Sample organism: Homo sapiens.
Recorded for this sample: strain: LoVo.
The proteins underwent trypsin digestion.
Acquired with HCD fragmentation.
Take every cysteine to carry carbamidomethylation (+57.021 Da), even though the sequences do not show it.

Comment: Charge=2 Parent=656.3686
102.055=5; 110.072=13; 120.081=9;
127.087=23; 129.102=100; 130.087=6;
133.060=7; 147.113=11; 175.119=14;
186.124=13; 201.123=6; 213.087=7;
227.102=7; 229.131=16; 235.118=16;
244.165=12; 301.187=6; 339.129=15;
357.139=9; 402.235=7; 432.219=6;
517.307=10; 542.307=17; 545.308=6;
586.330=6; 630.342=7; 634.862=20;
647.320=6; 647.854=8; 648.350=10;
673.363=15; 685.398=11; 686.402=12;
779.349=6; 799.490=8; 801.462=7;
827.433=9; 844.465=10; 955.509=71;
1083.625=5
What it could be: {"[Carbamyl]-GKKPDIDITGPK": "very strong"}
Molecular formula: C57H98N16O19
Calculated mass: 1310.7194 Da
Share of listed intensity explained: 49%
Protein: Neuroblast differentiation-associated protein AHNAK (AHNAK, Q09666)
Precursor neutral mass: 1310.723 Da
Fragment assignments:
129.102: y1-H2O
130.087: y1-NH3
147.113: y1
229.131: b2
244.165: y2
301.187: y3
402.235: y4
542.307: y10 2+
630.342: y6
647.854: parent-NH3 2+
648.350: parent-NH3 2+ M+1
955.509: y9